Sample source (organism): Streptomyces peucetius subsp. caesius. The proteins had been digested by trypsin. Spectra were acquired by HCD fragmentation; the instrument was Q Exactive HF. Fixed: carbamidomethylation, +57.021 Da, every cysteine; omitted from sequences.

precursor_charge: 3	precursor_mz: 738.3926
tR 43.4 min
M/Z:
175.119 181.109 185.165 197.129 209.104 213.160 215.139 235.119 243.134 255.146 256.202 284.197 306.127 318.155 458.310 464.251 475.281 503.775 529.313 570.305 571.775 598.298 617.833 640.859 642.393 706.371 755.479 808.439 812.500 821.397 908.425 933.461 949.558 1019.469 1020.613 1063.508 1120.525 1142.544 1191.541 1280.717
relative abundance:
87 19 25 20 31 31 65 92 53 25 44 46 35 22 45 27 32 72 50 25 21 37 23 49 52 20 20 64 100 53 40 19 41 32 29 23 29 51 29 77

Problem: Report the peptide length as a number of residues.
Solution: Length: 20 residues.

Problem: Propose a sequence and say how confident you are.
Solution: ELFAHPTHPYAHGLLGSIPR
Certainty: 99%
Runners-up: -

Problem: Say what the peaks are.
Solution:
y1: 175.119
int AH-CO: 181.109
int AH: 209.104
a2: 215.139
int HP: 235.119
b2: 243.134
y2-NH3: 255.146
y9²⁺: 475.281
y5: 529.313
a5: 570.305
b5: 598.298
y12²⁺: 640.859
y6: 642.393
y7: 755.479
y15²⁺: 808.439
y8: 812.500
b8: 933.461
y9: 949.558
y12: 1280.717
Looks chimeric with: VLAAGPMETELTSR, charge 2, m/z 737.89; its peaks: b2 213.160, b3 284.197, y6 706.371, y9 1063.508, y10 1120.525